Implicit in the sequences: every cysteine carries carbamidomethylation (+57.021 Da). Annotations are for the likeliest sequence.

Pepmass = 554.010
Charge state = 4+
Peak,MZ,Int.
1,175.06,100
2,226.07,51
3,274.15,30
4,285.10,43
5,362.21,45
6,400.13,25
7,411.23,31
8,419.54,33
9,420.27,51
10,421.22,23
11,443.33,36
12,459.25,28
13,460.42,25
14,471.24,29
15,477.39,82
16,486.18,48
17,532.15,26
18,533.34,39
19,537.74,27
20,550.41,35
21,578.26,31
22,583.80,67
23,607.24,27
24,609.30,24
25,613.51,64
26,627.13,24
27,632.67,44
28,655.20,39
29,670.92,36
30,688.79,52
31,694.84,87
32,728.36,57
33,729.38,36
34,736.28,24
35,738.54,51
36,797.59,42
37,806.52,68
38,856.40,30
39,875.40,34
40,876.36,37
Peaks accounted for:
175.06  a2
694.84  y17^3
477.39  y4
806.52  y13^2
583.80  y14^3
613.51  y5
728.36  y6
738.54  y12^2 or b6
226.07  y2
362.21  y3
875.40  y14^2
856.40  y7
459.25  y4-18
532.15  y13-18^3
609.30  y10^2
Putative peptide: MADFHK(+8)EEMDDQDK(+8)DK(+8)AK(+8) 99%
PTMs: a heavy SILAC label on K6, a heavy SILAC label on K14, a heavy SILAC label on K16 and a heavy SILAC label on K18
Monoisotopic mass: 2212.0082 Da
Matched intensity: 48%
Backbone bonds with an ion: 10 of 17
Taxon: Homo sapiens
Neutral mass: 2212.011 Da
Residues the ladder does not order: A2-F4, K6-E8, M9-D11, A17-K18

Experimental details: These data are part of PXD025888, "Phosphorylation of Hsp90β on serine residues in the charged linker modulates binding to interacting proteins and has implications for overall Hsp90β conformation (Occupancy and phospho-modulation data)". Derived from Homo sapiens. Acquisition was done on Orbitrap Fusion. Fragment m/z values are accurate only to about 0.5.